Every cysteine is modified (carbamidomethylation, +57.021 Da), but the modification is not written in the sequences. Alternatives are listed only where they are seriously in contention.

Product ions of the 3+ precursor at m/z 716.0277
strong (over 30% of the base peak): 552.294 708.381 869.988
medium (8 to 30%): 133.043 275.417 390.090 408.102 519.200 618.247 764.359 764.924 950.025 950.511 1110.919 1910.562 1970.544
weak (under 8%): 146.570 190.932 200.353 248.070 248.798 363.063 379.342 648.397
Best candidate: CSCPLLPPRGPGAGPGVGGPSR (60%)
Measured neutral mass: 2145.061 Da
Marked peaks:
708.381 → y16²⁺
869.988 → y19²⁺
764.924 → y17²⁺
408.102 → b3
390.090 → b3-H2O
133.043 → a1
618.247 → b5
248.070 → b2

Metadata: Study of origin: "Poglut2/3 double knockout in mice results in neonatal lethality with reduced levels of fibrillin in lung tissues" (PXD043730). The sample was taken from Mus musculus. Digestion was done with trypsin. Fragment spectra were generated by HCD and measured on Q Exactive.